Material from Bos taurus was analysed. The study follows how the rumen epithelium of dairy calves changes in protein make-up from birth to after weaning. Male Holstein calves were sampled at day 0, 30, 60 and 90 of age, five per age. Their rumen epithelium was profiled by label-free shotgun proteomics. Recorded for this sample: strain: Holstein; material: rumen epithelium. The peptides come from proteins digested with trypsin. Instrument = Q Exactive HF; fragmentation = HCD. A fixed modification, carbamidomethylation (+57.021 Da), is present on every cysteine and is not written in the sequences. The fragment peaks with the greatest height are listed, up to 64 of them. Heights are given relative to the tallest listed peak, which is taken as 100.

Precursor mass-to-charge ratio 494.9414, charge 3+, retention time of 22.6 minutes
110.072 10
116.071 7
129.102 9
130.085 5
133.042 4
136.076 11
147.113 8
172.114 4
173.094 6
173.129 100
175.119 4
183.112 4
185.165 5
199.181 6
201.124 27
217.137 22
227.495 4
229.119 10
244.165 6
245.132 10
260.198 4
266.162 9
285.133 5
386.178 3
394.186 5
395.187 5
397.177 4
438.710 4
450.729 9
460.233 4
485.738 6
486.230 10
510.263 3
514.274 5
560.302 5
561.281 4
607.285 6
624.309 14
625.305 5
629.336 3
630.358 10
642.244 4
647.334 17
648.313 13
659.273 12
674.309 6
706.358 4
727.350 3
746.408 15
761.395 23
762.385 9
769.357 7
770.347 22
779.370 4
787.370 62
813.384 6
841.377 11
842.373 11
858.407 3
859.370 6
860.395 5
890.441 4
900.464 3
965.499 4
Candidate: VLHFNEITEKPR
Estimated probability: 60%
Precursor neutral mass: 1481.802 Da
Fragment assignments: 175.119: y1 | 630.358: y5 | 185.165: a2 | 110.072: Imm-H